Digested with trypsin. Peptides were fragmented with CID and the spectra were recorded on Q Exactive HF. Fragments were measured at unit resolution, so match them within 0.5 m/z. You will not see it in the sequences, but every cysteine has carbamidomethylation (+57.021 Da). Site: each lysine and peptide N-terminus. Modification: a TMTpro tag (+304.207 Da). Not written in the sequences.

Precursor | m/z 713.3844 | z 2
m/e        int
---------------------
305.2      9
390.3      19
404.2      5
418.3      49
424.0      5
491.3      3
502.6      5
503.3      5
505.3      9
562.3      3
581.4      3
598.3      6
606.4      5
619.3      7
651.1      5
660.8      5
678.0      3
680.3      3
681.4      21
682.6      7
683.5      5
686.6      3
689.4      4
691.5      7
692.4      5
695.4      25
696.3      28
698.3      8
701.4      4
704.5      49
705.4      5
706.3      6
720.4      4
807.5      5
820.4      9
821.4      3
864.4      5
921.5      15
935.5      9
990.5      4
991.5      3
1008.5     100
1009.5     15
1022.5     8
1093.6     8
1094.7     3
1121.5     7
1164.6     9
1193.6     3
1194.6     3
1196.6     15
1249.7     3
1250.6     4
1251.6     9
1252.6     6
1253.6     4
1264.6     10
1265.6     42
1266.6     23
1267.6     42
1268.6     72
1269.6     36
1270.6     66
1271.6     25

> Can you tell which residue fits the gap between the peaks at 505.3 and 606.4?
Spacing 101.1 -> threonine (T), residue mass 101.0.

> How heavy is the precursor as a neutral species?
1424.754 Da, the result of (m/z minus 1.00728) times 2.

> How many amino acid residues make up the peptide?
A total of 12 residues.

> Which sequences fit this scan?
ISTNSGASAASR
How sure: 0.99
Alternative assignments: none

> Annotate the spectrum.
a1 390.3
y4 404.2
b1 418.3
y5 491.3
b2 505.3
y6 562.3
b3 606.4
y7 619.3
y8-NH3 689.4
parent-H2O^2+ 704.5
y8 706.3
b4 720.4
b5 807.5
y9 820.4
y9 13C 821.4
b6 864.4
y10 921.5
b7 935.5
y11-H2O 990.5
y11 1008.5
y11 13C 1009.5
b8 1022.5
b9 1093.6
b9 13C 1094.7
b10 1164.6
b11 1251.6
b11 13C 1252.6

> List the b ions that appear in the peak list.
b1, b2, b3, b4, b5, b6, b7, b8, b9, b10 and b11.

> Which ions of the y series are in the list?
y4, y5, y6, y7, y8, y9, y10 and y11.

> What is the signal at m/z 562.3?
The annotation at m/z 562.3 is y6, which stands for the last 6 residues (ASAASR), charge 1+.